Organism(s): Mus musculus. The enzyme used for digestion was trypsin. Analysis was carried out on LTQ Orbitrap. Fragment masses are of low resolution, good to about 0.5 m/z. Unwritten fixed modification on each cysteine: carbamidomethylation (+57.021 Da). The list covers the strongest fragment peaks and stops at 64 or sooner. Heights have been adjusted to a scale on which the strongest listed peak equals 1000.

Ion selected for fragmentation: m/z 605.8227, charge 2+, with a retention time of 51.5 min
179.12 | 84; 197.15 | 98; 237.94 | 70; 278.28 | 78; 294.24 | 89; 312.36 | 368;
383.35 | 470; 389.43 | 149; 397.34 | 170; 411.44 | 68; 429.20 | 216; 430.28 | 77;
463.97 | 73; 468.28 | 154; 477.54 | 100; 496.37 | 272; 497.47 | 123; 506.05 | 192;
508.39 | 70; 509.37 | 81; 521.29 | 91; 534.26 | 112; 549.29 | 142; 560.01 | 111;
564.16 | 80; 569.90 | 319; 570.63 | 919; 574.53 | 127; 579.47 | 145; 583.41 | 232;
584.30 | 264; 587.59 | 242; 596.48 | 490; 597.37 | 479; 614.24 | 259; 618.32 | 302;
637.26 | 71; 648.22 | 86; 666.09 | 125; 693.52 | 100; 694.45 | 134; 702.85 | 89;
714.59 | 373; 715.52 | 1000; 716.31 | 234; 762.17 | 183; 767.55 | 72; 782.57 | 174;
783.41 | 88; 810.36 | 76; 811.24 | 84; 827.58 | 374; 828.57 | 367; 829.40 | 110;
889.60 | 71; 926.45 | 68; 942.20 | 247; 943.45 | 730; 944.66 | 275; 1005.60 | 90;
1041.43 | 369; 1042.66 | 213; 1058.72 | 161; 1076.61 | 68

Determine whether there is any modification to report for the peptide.
Yes. To report: a heavy SILAC label on K11.

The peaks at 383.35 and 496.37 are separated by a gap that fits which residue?
The separation is 113.02, consistent with leucine or isoleucine (L/I) at residue mass 113.08.

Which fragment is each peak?
* 429.20 = y3 +FEK(+6)
* 614.24 = y5 +GQ
* 715.52 = y6 +T
* 828.57 = y7 +I
* 943.45 = y8 +D
* 570.63 = y10++ +PV
* 383.35 = b4
* 496.37 = b5 +I
* 782.57 = b8 +TGQ
* 1058.72 = b10 +FE
* 411.44 = y3-H2O
* 810.36 = y7-H2O
* 926.45 = y8-NH3
* 579.47 = b6-H2O
* 430.28 = y3 isotope
* 497.47 = b5 isotope
* 783.41 = b8 isotope
* 829.40 = y7 isotope

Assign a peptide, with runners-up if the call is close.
{"APVDITGQFEK(+6)": "firm, 99%"}

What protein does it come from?
Cysteine--tRNA ligase, cytoplasmic (Cars1, Q9ER72), residues 555 to 565.

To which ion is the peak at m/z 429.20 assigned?
At m/z 429.20 the ion is y3, which denotes the last 3 residues (FEK), charge 1+.